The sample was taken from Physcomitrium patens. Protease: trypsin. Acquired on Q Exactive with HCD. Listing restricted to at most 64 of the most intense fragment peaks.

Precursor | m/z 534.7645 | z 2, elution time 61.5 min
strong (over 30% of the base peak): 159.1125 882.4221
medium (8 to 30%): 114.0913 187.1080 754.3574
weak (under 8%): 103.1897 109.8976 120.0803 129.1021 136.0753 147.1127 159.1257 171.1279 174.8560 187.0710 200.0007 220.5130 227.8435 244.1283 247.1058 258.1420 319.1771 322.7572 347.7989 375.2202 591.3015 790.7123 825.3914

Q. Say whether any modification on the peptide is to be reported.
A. Negative.

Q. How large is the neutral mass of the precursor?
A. 1067.514 Da, from (m/z − 1.00728) × 2.

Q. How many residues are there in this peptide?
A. 10 residues long.

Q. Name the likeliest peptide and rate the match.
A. SVGAYTDVEK
How sure: 99%

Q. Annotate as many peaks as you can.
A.
a2	159.1125
y8	882.4221
b2	187.1080
y6	754.3574
b3	244.1283
Imm-Y	136.0753
y5	591.3015
y1-H2O	129.1021
y3	375.2202
y1	147.1127
y7	825.3914
y2-H2O	258.1420

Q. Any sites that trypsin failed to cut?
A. No site was missed.